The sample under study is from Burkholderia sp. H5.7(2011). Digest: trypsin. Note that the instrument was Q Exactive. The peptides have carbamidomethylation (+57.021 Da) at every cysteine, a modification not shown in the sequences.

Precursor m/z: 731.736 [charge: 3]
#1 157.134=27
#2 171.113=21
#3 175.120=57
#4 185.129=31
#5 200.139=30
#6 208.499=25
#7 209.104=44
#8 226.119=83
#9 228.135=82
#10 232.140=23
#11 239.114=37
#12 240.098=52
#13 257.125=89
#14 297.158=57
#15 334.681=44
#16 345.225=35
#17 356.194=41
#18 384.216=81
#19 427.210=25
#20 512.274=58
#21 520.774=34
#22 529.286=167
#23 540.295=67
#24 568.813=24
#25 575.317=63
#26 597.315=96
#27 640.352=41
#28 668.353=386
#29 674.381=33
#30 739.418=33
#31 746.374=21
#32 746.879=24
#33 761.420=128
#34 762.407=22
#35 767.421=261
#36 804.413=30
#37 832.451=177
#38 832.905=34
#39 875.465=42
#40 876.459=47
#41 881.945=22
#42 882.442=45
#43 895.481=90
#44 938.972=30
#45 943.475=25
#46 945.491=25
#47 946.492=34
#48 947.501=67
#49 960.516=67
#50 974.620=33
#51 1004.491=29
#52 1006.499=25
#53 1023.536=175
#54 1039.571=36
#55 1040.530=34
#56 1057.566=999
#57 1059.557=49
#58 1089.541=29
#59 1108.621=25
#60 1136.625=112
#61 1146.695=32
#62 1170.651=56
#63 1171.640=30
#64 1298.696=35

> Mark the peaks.
175.120 (y1), 232.140 (y2), 345.225 (y3), 575.317 (y5), 674.381 (y6), 761.420 (y7), 832.451 (y8), 960.516 (y9), 1057.566 (y10), 529.286 (y10^2), 1170.651 (y11), 1298.696 (y12), 209.104 (b2), 427.210 (b4), 540.295 (b5), 597.315 (b6), 668.353 (b7), 334.681 (b7^2), 767.421 (b8), 384.216 (b8^2), 895.481 (b9), 1023.536 (b10), 512.274 (b10^2), 1136.625 (b11), 568.813 (b11^2), 943.475 (y9-NH3), 1040.530 (y10-NH3), 520.774 (y10-NH3^2), 171.113 (int LG), 200.139 (int VQ-CO), 226.119 (int PQ), 228.135 (int VQ), 257.125 (int QQ), 297.158 (int PQA), 356.194 (int VQQ)

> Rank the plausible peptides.
HAAFLGAVQQLPQASVTELGR, confident